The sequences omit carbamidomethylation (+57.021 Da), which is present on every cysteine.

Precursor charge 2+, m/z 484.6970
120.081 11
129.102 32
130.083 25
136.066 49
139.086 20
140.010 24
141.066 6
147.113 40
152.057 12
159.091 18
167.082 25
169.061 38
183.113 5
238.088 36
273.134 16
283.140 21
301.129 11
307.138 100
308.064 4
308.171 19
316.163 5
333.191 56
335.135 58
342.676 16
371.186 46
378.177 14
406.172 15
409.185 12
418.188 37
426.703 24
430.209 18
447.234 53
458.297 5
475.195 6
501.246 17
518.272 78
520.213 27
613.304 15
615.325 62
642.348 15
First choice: EGS(ph)PANWK
How sure: firm
Lower-ranked matches: -
Calculated mass: 967.3801 Da
Mass error: -0.6 ppm
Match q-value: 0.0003
Order not shown by the fragments: E1-S3
Ion assignments: y1-H2O (129.10) | y1 (147.11) | W immonium (159.09) | b2-H2O (169.06) | int(NW-CO) (273.13) | int(PAN) (283.14) | int(NW) (301.13) | y2-NH3 (316.16) | y2 (333.19) | y6-H3PO4^2 (342.68) | y7-H3PO4^2 (371.19) | y3-NH3 (430.21) | y3 (447.23) | y4-NH3 (501.25) | y4 (518.27) | y5 (615.33)

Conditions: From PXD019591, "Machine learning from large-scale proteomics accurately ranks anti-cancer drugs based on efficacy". The sample originates from Homo sapiens. Sample details: material: cancer cell line. Digestion protease: trypsin. Which instrument? Q Exactive Plus.